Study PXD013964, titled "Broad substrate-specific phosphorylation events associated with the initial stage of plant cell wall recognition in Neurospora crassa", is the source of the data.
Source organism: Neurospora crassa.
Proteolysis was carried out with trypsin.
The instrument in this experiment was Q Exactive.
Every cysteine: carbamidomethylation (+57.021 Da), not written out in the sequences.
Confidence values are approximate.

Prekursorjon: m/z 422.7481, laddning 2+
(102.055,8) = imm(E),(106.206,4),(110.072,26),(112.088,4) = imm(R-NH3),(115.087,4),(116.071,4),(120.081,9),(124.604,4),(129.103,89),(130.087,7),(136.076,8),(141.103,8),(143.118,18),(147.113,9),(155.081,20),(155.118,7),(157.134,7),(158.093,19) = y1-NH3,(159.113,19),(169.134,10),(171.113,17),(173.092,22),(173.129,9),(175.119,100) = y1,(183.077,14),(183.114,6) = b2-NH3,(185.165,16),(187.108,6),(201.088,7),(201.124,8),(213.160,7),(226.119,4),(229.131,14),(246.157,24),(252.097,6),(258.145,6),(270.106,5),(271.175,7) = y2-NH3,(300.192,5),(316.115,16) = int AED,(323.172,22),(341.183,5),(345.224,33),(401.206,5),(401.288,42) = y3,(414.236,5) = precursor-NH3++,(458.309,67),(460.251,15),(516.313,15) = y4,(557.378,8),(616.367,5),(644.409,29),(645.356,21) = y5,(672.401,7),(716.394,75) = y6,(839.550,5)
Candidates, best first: {"KAEDLLR": "highly likely, 95%"}
PTMs: none; Matched intensity: 34%; Cleavages seen: 5 of 6; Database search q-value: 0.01; Source protein: T-complex protein 1 subunit theta (NCU07567, Q7S1Y6); Protein positions: 113-119